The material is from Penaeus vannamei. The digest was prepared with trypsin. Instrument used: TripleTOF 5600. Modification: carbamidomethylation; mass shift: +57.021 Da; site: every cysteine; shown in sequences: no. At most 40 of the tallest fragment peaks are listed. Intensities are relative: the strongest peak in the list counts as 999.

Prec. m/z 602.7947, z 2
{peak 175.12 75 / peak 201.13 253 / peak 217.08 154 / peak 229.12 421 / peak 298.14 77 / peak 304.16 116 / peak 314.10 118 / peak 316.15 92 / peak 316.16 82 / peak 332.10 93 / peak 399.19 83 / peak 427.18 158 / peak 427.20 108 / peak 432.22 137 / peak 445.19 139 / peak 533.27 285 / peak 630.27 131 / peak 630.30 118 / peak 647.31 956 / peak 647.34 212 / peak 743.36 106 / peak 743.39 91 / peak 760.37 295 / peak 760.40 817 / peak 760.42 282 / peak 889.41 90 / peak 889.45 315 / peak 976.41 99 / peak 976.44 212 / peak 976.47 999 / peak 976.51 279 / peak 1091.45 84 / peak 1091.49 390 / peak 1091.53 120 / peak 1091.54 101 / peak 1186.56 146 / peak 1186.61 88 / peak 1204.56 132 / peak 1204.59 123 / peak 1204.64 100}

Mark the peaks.
y1 +R 175.12, y2 +E 304.16, y3 +Q 432.22, y4 +T 533.27, y5 +N 647.31, y6 +L 760.40, y7 +E 889.45, y8 +S 976.47, y9 +D 1091.49, b2 +LD 229.12, b3 +S 316.15, b4 +E 445.19, y5-NH3 630.27, y6-NH3 743.36, b3-H2O 298.14, b4-H2O 427.18, a2 201.13, SE internal 217.08

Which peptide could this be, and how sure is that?
LDSELNTQER, probability 99%

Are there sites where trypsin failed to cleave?
No site was missed.